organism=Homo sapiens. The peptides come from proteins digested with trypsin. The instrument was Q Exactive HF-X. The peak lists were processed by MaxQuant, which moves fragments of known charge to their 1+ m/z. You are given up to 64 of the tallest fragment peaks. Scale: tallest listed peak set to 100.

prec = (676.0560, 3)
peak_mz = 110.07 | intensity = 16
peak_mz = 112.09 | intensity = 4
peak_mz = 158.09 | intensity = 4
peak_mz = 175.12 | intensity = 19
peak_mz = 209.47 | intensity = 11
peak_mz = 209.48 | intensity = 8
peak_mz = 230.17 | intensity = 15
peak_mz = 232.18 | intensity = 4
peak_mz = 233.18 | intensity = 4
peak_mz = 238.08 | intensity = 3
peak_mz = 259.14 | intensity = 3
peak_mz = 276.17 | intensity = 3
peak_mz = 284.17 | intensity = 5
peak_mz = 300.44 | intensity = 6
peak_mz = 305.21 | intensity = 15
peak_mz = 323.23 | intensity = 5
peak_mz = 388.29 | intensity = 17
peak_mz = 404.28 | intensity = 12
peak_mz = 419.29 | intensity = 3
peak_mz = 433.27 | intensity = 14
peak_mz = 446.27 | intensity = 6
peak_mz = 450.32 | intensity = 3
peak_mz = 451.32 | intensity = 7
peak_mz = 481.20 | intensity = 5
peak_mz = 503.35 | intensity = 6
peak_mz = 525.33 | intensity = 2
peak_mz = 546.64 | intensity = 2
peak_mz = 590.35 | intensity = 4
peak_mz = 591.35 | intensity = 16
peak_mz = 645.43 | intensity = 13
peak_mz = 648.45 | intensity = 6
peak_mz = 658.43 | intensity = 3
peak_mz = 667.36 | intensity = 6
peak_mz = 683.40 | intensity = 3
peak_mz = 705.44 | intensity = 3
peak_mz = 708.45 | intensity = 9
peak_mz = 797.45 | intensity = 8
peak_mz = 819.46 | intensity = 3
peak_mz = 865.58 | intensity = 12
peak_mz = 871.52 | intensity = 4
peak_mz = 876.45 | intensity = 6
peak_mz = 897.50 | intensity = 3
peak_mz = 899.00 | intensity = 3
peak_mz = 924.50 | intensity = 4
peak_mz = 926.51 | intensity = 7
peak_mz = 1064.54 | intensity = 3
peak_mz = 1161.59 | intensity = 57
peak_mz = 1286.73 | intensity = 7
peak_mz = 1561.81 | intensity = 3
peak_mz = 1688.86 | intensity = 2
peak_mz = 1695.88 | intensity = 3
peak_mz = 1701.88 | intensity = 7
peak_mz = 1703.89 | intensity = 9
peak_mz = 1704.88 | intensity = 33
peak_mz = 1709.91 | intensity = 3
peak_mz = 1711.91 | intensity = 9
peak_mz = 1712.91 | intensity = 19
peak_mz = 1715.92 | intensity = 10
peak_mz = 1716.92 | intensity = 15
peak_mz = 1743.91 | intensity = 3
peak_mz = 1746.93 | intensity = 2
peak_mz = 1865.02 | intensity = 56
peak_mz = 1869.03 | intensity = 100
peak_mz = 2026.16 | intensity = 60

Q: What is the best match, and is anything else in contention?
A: {"(tmtpro)-QK(tmtpro)PSTSQSQGLTR": 0.99}

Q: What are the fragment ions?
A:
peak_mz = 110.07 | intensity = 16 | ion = ?
peak_mz = 112.09 | intensity = 4 | ion = Imm-R-NH3
peak_mz = 158.09 | intensity = 4 | ion = y_1-NH3
peak_mz = 175.12 | intensity = 19 | ion = y_1
peak_mz = 209.47 | intensity = 11 | ion = ?
peak_mz = 209.48 | intensity = 8 | ion = ?
peak_mz = 230.17 | intensity = 15 | ion = ?
peak_mz = 232.18 | intensity = 4 | ion = ?
peak_mz = 233.18 | intensity = 4 | ion = ?
peak_mz = 238.08 | intensity = 3 | ion = ?
peak_mz = 259.14 | intensity = 3 | ion = y_2-NH3
peak_mz = 276.17 | intensity = 3 | ion = y_2
peak_mz = 284.17 | intensity = 5 | ion = ?
peak_mz = 300.44 | intensity = 6 | ion = ?
peak_mz = 305.21 | intensity = 15 | ion = whole tag
peak_mz = 323.23 | intensity = 5 | ion = ?
peak_mz = 388.29 | intensity = 17 | ion = ?
peak_mz = 404.28 | intensity = 12 | ion = ?
peak_mz = 419.29 | intensity = 3 | ion = ?
peak_mz = 433.27 | intensity = 14 | ion = b_1
peak_mz = 446.27 | intensity = 6 | ion = y_4
peak_mz = 450.32 | intensity = 3 | ion = ?
peak_mz = 451.32 | intensity = 7 | ion = ?
peak_mz = 481.20 | intensity = 5 | ion = ?
peak_mz = 503.35 | intensity = 6 | ion = ?
peak_mz = 525.33 | intensity = 2 | ion = b_4²⁺
peak_mz = 546.64 | intensity = 2 | ion = ?
peak_mz = 590.35 | intensity = 4 | ion = ?
peak_mz = 591.35 | intensity = 16 | ion = ?
peak_mz = 645.43 | intensity = 13 | ion = ?
peak_mz = 648.45 | intensity = 6 | ion = ?
peak_mz = 658.43 | intensity = 3 | ion = ?
peak_mz = 667.36 | intensity = 6 | ion = ?
peak_mz = 683.40 | intensity = 3 | ion = b_7²⁺
peak_mz = 705.44 | intensity = 3 | ion = ?
peak_mz = 708.45 | intensity = 9 | ion = ?
peak_mz = 797.45 | intensity = 8 | ion = y_12²⁺
peak_mz = 819.46 | intensity = 3 | ion = b_10²⁺
peak_mz = 865.58 | intensity = 12 | ion = b_2
peak_mz = 871.52 | intensity = 4 | ion = ?
peak_mz = 876.45 | intensity = 6 | ion = y_8
peak_mz = 897.50 | intensity = 3 | ion = ?
peak_mz = 899.00 | intensity = 3 | ion = ?
peak_mz = 924.50 | intensity = 4 | ion = ?
peak_mz = 926.51 | intensity = 7 | ion = ?
peak_mz = 1064.54 | intensity = 3 | ion = y_10
peak_mz = 1161.59 | intensity = 57 | ion = y_11
peak_mz = 1286.73 | intensity = 7 | ion = ?
peak_mz = 1561.81 | intensity = 3 | ion = ?
peak_mz = 1688.86 | intensity = 2 | ion = ?
peak_mz = 1695.88 | intensity = 3 | ion = ?
peak_mz = 1701.88 | intensity = 7 | ion = ?
peak_mz = 1703.89 | intensity = 9 | ion = ?
peak_mz = 1704.88 | intensity = 33 | ion = ?
peak_mz = 1709.91 | intensity = 3 | ion = ?
peak_mz = 1711.91 | intensity = 9 | ion = ?
peak_mz = 1712.91 | intensity = 19 | ion = ?
peak_mz = 1715.92 | intensity = 10 | ion = ?
peak_mz = 1716.92 | intensity = 15 | ion = ?
peak_mz = 1743.91 | intensity = 3 | ion = ?
peak_mz = 1746.93 | intensity = 2 | ion = ?
peak_mz = 1865.02 | intensity = 56 | ion = ?
peak_mz = 1869.03 | intensity = 100 | ion = ?
peak_mz = 2026.16 | intensity = 60 | ion = precursor

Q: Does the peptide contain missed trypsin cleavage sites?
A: The peptide contains none.

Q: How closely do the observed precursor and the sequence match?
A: Computed m/z 676.0561, giving -0.1 ppm error.

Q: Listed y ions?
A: y1, y2, y4, y8, y10, y11 and y12.

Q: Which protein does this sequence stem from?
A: Abscission/NoCut checkpoint regulator (ZFYVE19, Q96K21), residues 160 to 172.